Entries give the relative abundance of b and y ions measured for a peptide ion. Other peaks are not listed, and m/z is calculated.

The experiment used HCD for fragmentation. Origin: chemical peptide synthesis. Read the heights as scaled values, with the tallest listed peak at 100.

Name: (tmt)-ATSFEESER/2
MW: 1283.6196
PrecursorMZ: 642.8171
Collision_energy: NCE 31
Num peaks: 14
175.119 100 y1
301.207 37 b1
391.194 56 y3
402.255 20 b2
489.287 12 b3
520.236 56 y4
636.355 39 b4
765.398 78 b5
796.347 6 y6
883.379 27 y7
894.441 94 b6
981.473 27 b7
984.427 53 y8
1110.515 76 b8

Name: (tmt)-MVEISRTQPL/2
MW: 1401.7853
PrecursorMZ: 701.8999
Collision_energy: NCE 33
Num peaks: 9
229.155 4 y2
361.211 2 b1
460.279 1 b2
587.826 3 b8(2+)
589.322 2 b3
702.406 100 b4
814.478 1 y7
943.521 1 y8
1042.589 2 y9

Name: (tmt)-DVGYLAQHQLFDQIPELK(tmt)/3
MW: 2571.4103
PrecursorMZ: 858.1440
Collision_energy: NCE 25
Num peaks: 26
345.197 3 b1
376.276 16 y1
444.266 1 b2
489.360 7 y2
501.287 1 b3
557.298 8 b8(2+)
618.402 2 y3
621.327 34 b9(2+)
664.350 3 b4
677.869 25 b10(2+)
715.455 100 y4
751.404 13 b11(2+)
777.434 5 b5
798.951 4 y11(2+)
808.917 26 b12(2+)
848.472 8 b6
872.946 41 b13(2+)
929.488 56 b14(2+)
956.598 7 y6
976.530 11 b7
1071.625 8 y7
1113.589 5 b8
1114.617 3 y17(2+)
1218.693 8 y8
1331.777 7 y9
1459.836 2 y10

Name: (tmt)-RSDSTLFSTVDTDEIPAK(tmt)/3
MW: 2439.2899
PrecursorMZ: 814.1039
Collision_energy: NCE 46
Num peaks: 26
237.155 1 b2(2+)
272.686 6 y3(2+)
294.669 25 b3(2+)
338.185 7 b4(2+)
376.276 74 y1
386.271 7 b1
388.709 19 b5(2+)
445.251 26 b6(2+)
447.313 47 y2
473.303 3 b2
518.785 21 b7(2+)
544.366 100 y3
562.301 12 b8(2+)
588.330 23 b3
612.825 2 b9(2+)
657.450 5 y4
662.359 1 b10(2+)
675.362 3 b4
719.872 5 b11(2+)
776.410 9 b5
786.492 1 y5
889.494 12 b6
1036.562 3 b7
1123.594 2 b8
1224.642 2 b9
1438.738 1 b11

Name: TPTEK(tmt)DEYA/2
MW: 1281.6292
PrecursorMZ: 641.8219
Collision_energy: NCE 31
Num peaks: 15
199.108 39 b2
253.118 53 y2
300.155 8 b3
393.732 26 b5(2+)
429.198 10 b4
451.245 45 b6(2+)
515.766 78 b7(2+)
542.772 11 y7(2+)
591.298 100 y8(2+)
597.298 75 b8(2+)
786.456 13 b5
854.446 43 y5
983.488 31 y6
1030.525 25 b7
1084.536 53 y7

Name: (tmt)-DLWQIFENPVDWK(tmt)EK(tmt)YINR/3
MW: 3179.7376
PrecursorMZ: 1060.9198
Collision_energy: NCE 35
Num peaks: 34
175.119 20 y1
289.162 6 y2
345.197 49 b1
402.246 5 y3
458.281 34 b2
461.787 5 y5(2+)
526.309 2 y6(2+)
565.309 7 y4
644.361 27 b3
704.937 4 y7(2+)
772.419 50 b4
797.977 100 y8(2+)
855.491 8 y9(2+)
885.503 29 b5
922.567 9 y5
953.551 23 y11(2+)
1010.573 16 y12(2+)
1032.572 10 b6
1051.610 6 y6
1075.094 4 y13(2+)
1130.096 3 b14(2+)
1148.628 12 y14(2+)
1161.614 12 b7
1205.170 12 y15(2+)
1269.199 5 y16(2+)
1275.657 12 b8
1362.239 8 y17(2+)
1408.868 3 y7
1418.781 6 y18(2+)
1503.820 9 b18(2+)
1586.805 7 b11
1594.947 7 y8
1709.974 2 y9
1906.095 2 y11

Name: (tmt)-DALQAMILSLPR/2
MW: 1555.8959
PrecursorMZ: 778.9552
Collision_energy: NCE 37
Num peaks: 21
175.119 18 y1
272.172 45 y2
345.197 79 b1
385.256 11 y3
416.234 64 b2
472.288 16 y4
529.318 51 b3
585.372 18 y5
657.377 52 b4
698.456 15 y6
728.414 83 b5
829.496 22 y7
859.455 100 b6
900.534 42 y8
972.539 48 b7
1028.592 45 y9
1085.623 22 b8
1141.676 30 y10
1172.655 17 b9
1212.713 56 y11
1285.739 1 b10

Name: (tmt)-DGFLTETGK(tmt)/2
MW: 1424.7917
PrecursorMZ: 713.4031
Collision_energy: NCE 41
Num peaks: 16
345.197 65 b1
376.276 24 y1
402.219 45 b2
433.297 51 y2
534.345 67 y3
549.287 100 b3
662.371 57 b4
663.387 38 y4
763.419 39 b5
764.435 56 y5
877.519 24 y6
892.461 50 b6
993.509 13 b7
1024.588 4 y7
1050.531 6 b8
1081.609 31 y8

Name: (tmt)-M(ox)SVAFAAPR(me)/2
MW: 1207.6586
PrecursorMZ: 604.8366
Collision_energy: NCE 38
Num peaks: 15
189.135 79 y1
286.187 45 y2
357.224 15 y3
377.206 31 b1
428.262 27 y4
464.238 14 b2
563.306 18 b3
575.330 35 y5
634.343 42 b4
646.367 53 y6
745.436 100 y7
781.412 30 b5
832.468 99 y8
852.449 35 b6
923.486 34 b7

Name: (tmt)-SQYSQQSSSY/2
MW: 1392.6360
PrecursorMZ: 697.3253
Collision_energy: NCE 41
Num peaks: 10
182.081 47 y1
269.113 37 y2
317.202 23 b1
445.261 100 b2
608.324 89 b3
695.356 65 b4
823.415 48 b5
951.473 17 b6
1038.505 4 b7
1125.537 3 b8

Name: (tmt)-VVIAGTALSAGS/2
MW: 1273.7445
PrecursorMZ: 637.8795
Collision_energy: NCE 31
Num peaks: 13
163.071 11 y2
234.108 6 y3
321.140 11 y4
329.239 5 b1
428.307 9 b2
434.225 3 y5
541.391 23 b3
612.428 23 b4
669.450 23 b5
770.497 51 b6
841.534 100 b7
954.619 31 b8
1041.651 12 b9

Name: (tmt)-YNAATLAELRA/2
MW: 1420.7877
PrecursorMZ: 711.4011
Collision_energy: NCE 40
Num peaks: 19
246.156 15 y2
359.240 100 y3
393.234 39 b1
488.283 10 y4
507.276 45 b2
559.320 9 y5
578.314 36 b3
649.351 41 b4
666.877 4 b10(2+)
672.404 6 y6
750.398 70 b5
773.452 12 y7
844.489 13 y8
863.482 29 b6
915.526 15 y9
934.520 27 b7
1029.569 19 y10
1063.562 21 b8
1176.646 11 b9

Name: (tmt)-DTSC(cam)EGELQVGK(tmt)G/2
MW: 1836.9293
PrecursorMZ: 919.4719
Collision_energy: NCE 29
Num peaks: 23
345.197 65 b1
433.297 21 y2
446.245 27 b2
490.319 100 y3
533.277 18 b3
589.387 49 y4
693.307 18 b4
717.446 32 y5
822.350 36 b5
830.530 31 y6
879.372 12 b6
881.956 47 b12(2+)
959.572 8 y7
1008.414 41 b7
1016.594 31 y8
1121.498 23 b8
1145.636 7 y9
1249.557 30 b9
1305.667 6 y10
1348.625 20 b10
1392.699 7 y11
1405.647 3 b11
1493.747 8 y12